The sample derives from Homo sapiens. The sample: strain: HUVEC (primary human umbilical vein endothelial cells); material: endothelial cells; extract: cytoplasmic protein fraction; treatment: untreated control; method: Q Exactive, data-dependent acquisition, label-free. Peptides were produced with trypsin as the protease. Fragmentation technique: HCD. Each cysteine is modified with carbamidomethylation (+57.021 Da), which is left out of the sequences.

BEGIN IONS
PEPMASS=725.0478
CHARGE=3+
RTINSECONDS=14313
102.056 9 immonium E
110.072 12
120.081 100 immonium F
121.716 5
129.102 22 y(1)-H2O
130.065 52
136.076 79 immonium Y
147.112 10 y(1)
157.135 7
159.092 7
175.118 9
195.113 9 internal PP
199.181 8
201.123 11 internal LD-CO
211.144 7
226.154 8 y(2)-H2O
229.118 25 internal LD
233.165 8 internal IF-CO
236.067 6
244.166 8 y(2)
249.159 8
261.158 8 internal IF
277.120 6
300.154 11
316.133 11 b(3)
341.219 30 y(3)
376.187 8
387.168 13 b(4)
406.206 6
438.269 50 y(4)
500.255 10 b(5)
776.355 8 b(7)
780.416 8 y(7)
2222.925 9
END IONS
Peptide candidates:
- PAM(ox)AIFELLDYIVNEPPPK, probability 99%
Molecular formula: C102H157N21O29S | Calculated monoisotopic mass: 2172.1177 Da | Mass error: +1.8 ppm | Protein's organism: Homo sapiens | Precursor neutral mass: 2172.122 Da